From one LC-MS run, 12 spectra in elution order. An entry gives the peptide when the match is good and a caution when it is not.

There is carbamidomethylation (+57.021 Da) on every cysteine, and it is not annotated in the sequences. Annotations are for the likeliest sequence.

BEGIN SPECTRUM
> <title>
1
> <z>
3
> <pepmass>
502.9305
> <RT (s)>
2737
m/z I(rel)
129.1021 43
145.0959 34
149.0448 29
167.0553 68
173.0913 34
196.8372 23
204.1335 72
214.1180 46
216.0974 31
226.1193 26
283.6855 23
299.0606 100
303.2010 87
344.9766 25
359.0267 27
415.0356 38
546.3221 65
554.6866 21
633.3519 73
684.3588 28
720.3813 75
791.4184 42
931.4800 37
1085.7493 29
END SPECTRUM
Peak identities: y2 +GK at 204.1335, y3 +V at 303.2010, y6 +GSV at 546.3221, y7 +S at 633.3519, y8 +S at 720.3813, y9 +A at 791.4184, b2 +VN at 214.1180, y1-H2O at 129.1021, y11-H2O at 931.4800, int TA-CO at 145.0959, int TA at 173.0913, int NT at 216.0974
Ranked matches:
- VNTATAGTASSGSVVGK: high, 90%
Modified residues: none; Elemental formula: C61H107N19O25; Theoretical neutral mass: 1505.7686 Da; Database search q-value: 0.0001; Source protein: Dihydrolipoamide acetyltransferase (ECC02_009508, A0A7J6XTZ5); Residues the ladder does not order: V1-N2, T3-T8, G12-V14, G16-K17

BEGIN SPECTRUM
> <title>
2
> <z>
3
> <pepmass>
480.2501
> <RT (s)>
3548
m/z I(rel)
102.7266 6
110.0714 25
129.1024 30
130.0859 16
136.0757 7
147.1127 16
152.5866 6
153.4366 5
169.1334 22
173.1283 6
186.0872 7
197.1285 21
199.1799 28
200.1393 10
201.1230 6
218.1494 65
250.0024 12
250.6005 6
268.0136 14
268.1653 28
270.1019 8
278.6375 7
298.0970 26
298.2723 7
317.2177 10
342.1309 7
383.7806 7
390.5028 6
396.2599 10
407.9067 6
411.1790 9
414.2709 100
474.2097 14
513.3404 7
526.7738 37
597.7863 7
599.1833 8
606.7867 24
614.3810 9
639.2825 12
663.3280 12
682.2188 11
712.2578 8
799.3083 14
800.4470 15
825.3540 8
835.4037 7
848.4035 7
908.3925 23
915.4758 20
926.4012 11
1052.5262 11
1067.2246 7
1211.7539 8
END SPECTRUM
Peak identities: y1 +K at 147.1127, y4 +GLP at 414.2709, y5 +V at 513.3404, y6 +T at 614.3810, b8 at 825.3540, b9 +T at 926.4012, y1-H2O at 129.1024, y1-NH3 at 130.0859, y4-H2O at 396.2599, b9-H2O at 908.3925, int GLP at 268.1653
Ranked matches:
- KCSFGSSATVGLPK: high, 90%
Modified residues: only the fixed ones; Elemental formula: C62H103N17O20S; Theoretical neutral mass: 1437.7286 Da; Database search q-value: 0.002; Residues the ladder does not order: K1-A8, G11-P13

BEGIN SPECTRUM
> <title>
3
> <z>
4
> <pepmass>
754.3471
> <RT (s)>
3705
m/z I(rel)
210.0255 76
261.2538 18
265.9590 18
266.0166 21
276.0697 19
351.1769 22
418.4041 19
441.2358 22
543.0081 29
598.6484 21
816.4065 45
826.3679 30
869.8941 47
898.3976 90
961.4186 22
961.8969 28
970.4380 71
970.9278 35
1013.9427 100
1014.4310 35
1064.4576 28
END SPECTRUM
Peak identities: y13^2 at 826.3679, y14^2 +S at 869.8941, y15^2 +G at 898.3976, y17^2 +GS at 970.4380, y18^2 +S at 1013.9427, y19^2 +T at 1064.4576, b8 at 816.4065, y17-H2O^2 at 961.4186, y17-NH3^2 at 961.8969
Ranked matches:
- KTSAIEADATSGSGSTTMEEEQRQQSER: high, 90%
Modified residues: none; Elemental formula: C117H196N38O53S; Theoretical neutral mass: 3013.3531 Da; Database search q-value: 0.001; Residues the ladder does not order: K1-D8, G12-S13, T16-R28

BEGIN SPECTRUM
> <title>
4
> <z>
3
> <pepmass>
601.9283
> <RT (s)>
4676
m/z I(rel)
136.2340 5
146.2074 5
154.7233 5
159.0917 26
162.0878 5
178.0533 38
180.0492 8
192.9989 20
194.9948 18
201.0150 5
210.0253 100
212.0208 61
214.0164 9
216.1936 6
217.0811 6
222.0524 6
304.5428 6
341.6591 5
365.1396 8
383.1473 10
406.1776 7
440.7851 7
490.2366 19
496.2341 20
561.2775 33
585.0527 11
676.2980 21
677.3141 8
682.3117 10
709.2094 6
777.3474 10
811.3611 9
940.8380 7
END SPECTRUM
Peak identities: y4 at 490.2366, y5 +A at 561.2775, y6 +D at 676.2980, y7 +T at 777.3474, b3 +HMN at 383.1473, b4 +L at 496.2341, b5 +W at 682.3117, b5^2 at 341.6591, b6 +E at 811.3611, b6^2 at 406.1776, b3-H2O at 365.1396, imm. W at 159.0917
Ranked matches:
- HMNLWETDTDASNNR: very high, 99%
Modified residues: none; Elemental formula: C73H110N24O28S; Theoretical neutral mass: 1802.7642 Da; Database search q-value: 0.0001; Residues the ladder does not order: H1-N3, T7-D8, S12-R15

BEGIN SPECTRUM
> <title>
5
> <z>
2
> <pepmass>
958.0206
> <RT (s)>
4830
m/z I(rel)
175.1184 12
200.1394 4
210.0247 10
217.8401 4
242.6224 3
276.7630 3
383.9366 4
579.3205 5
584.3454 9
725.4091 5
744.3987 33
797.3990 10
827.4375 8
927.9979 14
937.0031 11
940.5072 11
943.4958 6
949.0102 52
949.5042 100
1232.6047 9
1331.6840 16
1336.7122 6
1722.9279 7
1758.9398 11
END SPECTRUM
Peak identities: y1 +R at 175.1184, y5 at 579.3205, y7 +SM at 797.3990, y11 at 1232.6047, y12 +V at 1331.6840, y13^2 +R at 744.3987, b2 +AK at 200.1394, b5 +VER at 584.3454, b12 at 1336.7122, b13^2 +I at 725.4091, b15^2 +GF at 827.4375, b16-H2O at 1722.9279, precursor-H2O^2 at 949.0102, precursor-NH3^2 at 949.5042
Ranked matches:
- AKVERVGQHISMIGFSR: very high, 99%
Modified residues: none; Elemental formula: C83H139N27O23S; Theoretical neutral mass: 1914.0258 Da; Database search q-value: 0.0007; Residues the ladder does not order: A1-K2, V3-E4, G7-I10, S11-M12, G14-F15

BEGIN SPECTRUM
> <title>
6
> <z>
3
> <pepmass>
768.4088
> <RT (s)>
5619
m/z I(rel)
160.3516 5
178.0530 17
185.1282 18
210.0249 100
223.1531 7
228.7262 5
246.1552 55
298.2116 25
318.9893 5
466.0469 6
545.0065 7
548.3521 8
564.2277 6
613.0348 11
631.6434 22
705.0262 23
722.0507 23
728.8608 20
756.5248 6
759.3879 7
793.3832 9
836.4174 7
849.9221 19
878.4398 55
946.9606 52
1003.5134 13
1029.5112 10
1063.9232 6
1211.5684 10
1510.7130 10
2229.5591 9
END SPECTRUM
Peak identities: y2 +AR at 246.1552, y13^2 at 728.8608, y14^2 +E at 793.3832, y15^2 +L at 849.9221, y16^2 +G at 878.4398, y17^2 +H at 946.9606, y18^2 +L at 1003.5134, b2 +IA at 185.1282, b3 +L at 298.2116, b5 +LH at 548.3521
Ranked matches:
- IALLHGLEPVANETAQERDAR: high, 90%
Modified residues: none; Elemental formula: C98H163N31O33; Theoretical neutral mass: 2302.2030 Da; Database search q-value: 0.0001; Residues the ladder does not order: I1-A2, P9-D19, A20-R21

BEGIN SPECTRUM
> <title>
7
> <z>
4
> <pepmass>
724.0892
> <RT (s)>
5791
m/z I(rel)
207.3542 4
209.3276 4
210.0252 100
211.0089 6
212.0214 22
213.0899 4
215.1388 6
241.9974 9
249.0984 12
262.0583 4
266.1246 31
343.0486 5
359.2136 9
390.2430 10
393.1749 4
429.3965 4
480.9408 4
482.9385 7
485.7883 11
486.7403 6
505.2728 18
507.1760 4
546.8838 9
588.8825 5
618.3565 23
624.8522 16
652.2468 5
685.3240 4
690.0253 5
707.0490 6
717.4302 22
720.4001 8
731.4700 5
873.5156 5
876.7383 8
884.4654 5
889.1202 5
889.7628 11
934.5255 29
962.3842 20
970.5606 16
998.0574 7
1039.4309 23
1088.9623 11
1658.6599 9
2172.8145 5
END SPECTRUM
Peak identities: y3 +SKR at 390.2430, y4 +D at 505.2728, y5 +L at 618.3565, y6 +V at 717.4302, y6^2 at 359.2136, y8 +GV at 873.5156, y9 +P at 970.5606, y9^2 at 485.7883, y23^3 at 876.7383, b2 +HQ at 266.1246, b5 +PCE at 652.2468, b16^2 at 962.3842, b18^2 +PG at 1039.4309, b19^2 +V at 1088.9623, b2-NH3 at 249.0984
Ranked matches:
- HQPCEVSGLWEHCTSDPGVVLDSKR: high, 90%
Modified residues: only the fixed ones; Elemental formula: C122H189N37O41S2; Theoretical neutral mass: 2892.3283 Da; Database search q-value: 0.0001; Residues the ladder does not order: H1-Q2, P3-E5, V6-D16, S23-R25

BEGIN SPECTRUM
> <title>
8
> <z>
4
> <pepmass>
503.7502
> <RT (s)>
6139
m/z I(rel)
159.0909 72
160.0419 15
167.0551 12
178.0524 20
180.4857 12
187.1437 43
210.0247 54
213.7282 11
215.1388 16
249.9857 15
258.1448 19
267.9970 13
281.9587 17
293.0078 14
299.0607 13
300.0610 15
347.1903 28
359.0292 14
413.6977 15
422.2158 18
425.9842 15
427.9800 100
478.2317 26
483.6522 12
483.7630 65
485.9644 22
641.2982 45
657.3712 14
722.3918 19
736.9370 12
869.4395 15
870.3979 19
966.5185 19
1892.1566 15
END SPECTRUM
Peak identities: y3 +AEK at 347.1903, y4 +M at 478.2317, y5 +Y at 641.2982, y7 +TQ at 870.3979, b4^2 at 258.1448, b7^2 +AEQ at 422.2158, b7-NH3^2 at 413.6977, imm. W at 159.0909
Ranked matches:
- KKEEAEQLWTQYMAEK: high, 90%
Modified residues: none; Elemental formula: C89H138N22O29S; Theoretical neutral mass: 2010.9721 Da; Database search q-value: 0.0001; Residues the ladder does not order: K1-E4, A5-Q7, L8-W9, T10-Q11, A14-K16

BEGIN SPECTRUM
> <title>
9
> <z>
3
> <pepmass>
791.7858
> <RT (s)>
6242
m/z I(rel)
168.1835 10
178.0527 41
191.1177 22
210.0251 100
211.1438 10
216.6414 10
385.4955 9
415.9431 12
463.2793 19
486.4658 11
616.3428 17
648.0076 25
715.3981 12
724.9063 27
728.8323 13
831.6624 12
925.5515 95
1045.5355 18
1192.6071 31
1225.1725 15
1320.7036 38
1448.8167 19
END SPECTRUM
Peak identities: y5 at 616.3428, y6 +V at 715.3981, y8 +PL at 925.5515, y8^2 at 463.2793, b9 at 1045.5355, b10 +F at 1192.6071, b11 +K at 1320.7036, b12 +K at 1448.8167, b12^2 at 724.9063, a2 at 191.1177, int PL at 211.1438
Ranked matches:
- AFNSNIRELFKKPLVQNNIK: high, 90%
Modified residues: none; Elemental formula: C108H177N31O29; Theoretical neutral mass: 2372.3328 Da; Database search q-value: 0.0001; Source protein: Uncharacterized protein (C3747_64g100, A0A2V2WQN9); Residues the ladder does not order: A1-L9, P13-L14, Q16-K20

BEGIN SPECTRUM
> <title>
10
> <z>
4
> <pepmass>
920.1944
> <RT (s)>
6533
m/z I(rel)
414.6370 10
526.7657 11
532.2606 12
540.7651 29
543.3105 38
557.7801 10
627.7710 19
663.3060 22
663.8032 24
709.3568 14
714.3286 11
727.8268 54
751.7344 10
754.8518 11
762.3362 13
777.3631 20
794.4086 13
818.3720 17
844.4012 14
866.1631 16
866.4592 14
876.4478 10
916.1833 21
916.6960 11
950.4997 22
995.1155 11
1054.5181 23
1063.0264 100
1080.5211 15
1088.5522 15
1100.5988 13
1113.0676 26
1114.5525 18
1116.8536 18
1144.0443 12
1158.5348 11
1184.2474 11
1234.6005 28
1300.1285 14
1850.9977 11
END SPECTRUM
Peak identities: y5 at 543.3105, y7 +NH at 794.4086, y9 +GV at 950.4997, y18^2 at 1063.0264, b9 at 1080.5211, b9^2 at 540.7651, b11^2 +MN at 663.3060, b12^2 +E at 727.8268, b13^2 +V at 777.3631, y18-NH3^2 at 1054.5181, int PETRYD at 762.3362, b11^2 13C at 663.8032
Ranked matches:
- SLHDRSPTWMNEVPETRYDHLYGVNHPDIAK: low, 60%

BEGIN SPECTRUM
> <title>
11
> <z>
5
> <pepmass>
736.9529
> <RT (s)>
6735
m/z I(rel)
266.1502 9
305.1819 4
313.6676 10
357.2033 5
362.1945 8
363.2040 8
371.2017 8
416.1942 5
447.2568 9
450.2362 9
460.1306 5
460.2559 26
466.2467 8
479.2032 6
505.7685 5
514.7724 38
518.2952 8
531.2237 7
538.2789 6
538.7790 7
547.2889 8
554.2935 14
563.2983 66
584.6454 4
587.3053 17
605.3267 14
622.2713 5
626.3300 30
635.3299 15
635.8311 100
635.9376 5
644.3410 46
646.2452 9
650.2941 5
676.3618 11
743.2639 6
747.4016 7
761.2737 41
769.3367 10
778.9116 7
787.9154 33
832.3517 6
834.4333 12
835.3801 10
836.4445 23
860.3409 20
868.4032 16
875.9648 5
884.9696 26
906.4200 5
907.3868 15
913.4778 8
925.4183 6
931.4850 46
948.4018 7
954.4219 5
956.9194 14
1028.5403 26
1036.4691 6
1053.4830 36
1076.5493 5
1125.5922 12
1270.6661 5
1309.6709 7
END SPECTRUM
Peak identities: y3 +SAK at 305.1819, y5 +AA at 447.2568, y6 +A at 518.2952, y7 +S at 605.3267, y8 +A at 676.3618, y9 +A at 747.4016, y10 +S at 834.4333, y11 +P at 931.4850, y11^2 at 466.2467, y12 +P at 1028.5403, y12^2 at 514.7724, y13 +P at 1125.5922, y13^2 at 563.2983, y15 +PS at 1309.6709, y18^2 +PPA at 787.9154, y19^2 +P at 836.4445, y20^2 +P at 884.9696, b5 at 622.2713, b6 +F at 769.3367, b7 +V at 868.4032, b8 +G at 925.4183, b9 +Q at 1053.4830, b16^2 at 907.3868, b17^2 +V at 956.9194, y11-H2O at 913.4778, y12-H2O^2 at 505.7685, y13-H2O^2 at 554.2935, y18-H2O^2 at 778.9116, y20-H2O^2 at 875.9648, b9-NH3 at 1036.4691, b17-NH3^2 at 948.4018, int PPA at 266.1502, int PPPA at 363.2040, int PGFN at 416.1942, int PPAPS at 450.2362, int NDDD at 460.1306, int PPPPA at 460.2559, int PGFND at 531.2237, int PPPAPS at 547.2889, int PGFNDD at 646.2452
Ranked matches:
- FAKCDFVGQPGFNDDDVPPPPAPSPPPSAASAAASAK: very high, 99%
Modified residues: only the fixed ones; Elemental formula: C164H242N42O53S; Theoretical neutral mass: 3679.7253 Da; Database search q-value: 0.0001; Residues the ladder does not order: F1-D5, P10-D16, P20-A22, P23-S24, S35-K37

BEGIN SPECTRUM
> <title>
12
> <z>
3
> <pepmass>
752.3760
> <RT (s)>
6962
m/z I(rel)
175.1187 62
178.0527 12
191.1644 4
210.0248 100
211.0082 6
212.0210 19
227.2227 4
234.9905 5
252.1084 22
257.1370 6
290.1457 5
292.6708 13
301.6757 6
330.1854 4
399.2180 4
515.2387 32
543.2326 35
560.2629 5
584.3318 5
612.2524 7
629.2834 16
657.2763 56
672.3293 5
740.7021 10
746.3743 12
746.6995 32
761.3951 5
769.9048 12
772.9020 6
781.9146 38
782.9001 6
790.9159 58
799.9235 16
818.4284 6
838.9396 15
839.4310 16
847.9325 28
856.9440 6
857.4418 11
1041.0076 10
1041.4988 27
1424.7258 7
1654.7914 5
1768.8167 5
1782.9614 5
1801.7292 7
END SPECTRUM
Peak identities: y1 +R at 175.1187, y2 +D at 290.1457, y4^2 +RR at 301.6757, y13^2 at 799.9235, y14^2 +N at 856.9440, b4 at 543.2326, b5 +N at 657.2763, b17^2 at 1041.0076, y4-H2O at 584.3318, y4-H2O^2 at 292.6708, y13-H2O^2 at 790.9159, y14-H2O^2 at 847.9325, a4 at 515.2387, a5 at 629.2834, precursor-H2O^3 at 746.3743, precursor-NH3^3 at 746.6995, int HN at 252.1084, int PQAFEV at 672.3293, y14^2 13C at 857.4418
Ranked matches:
- [Gln->pyro-Glu]-QFFHNPQAFEVIPDRRDR: high, 90%
Modified residues: cyclisation to pyroglutamate on the N-terminus; Elemental formula: C102H147N31O28; Theoretical neutral mass: 2254.1032 Da; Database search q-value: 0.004; Residues the ladder does not order: Q1-H4, P6-D14

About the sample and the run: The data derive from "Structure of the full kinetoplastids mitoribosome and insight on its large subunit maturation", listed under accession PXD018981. The study covers Leishmania tarentolae and Trypanosoma cruzi cruzi. Digestion was done with trypsin. Instrument = Q Exactive.